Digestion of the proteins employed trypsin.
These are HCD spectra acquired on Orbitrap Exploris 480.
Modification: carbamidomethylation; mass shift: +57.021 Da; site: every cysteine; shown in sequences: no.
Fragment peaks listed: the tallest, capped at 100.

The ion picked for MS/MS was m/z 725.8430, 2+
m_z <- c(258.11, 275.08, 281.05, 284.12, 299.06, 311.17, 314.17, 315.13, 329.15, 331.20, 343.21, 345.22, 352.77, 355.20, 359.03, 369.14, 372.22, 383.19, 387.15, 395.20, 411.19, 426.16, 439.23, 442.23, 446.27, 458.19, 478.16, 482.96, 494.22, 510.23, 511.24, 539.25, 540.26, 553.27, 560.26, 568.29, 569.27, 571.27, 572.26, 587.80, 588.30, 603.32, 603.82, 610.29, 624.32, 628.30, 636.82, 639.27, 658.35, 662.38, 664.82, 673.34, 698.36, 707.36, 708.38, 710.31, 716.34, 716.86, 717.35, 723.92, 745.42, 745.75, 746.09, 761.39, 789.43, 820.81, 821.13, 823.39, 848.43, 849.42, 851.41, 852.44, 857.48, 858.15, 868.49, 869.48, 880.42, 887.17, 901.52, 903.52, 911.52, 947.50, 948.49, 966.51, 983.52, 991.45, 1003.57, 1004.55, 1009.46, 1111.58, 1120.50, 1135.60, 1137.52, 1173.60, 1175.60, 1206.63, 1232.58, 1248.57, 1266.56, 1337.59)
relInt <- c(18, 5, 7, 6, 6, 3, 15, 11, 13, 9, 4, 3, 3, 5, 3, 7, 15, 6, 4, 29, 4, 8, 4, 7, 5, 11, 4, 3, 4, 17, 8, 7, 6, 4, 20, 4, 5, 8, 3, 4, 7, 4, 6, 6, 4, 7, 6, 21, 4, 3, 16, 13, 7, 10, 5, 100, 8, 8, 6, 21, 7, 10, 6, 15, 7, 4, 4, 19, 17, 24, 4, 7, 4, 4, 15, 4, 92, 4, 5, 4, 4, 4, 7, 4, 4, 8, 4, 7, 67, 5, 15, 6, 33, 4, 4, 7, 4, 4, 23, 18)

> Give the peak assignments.
395.20 [y3] | 510.23 [y4] | 639.27 [y5] | 710.31 [y6] | 823.39 [y7] | 880.42 [y8] | 1009.46 [y9] | 1137.52 [y10] | 569.27 [y10++] | 1266.56 [y11] | 1337.59 [y12] | 314.17 [b3] | 442.23 [b4] | 571.27 [b5] | 628.30 [b6] | 991.45 [y9-H2O] | 1120.50 [y10-NH3] | 560.26 [y10-H2O++] | 258.11 [internal EQ] | 315.13 [internal QEG] | 329.15 [internal AEQ] | 369.14 [internal EQE-H2O] | 387.15 [internal EQE] | 458.19 [internal AEQE]

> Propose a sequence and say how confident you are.
IAEQEGIAEDGYR
Confidence in the match: very high, 99%
Alternative assignments: nothing close
Further peaks fit a co-eluting peptide: CGGPEVSPYSAPAR/2 at m/z 724.33, with 275.08 [b3] | 343.21 [y3] | 761.39 [y7] | 848.43 [y8] | 947.50 [y9] | 1173.60 [y11]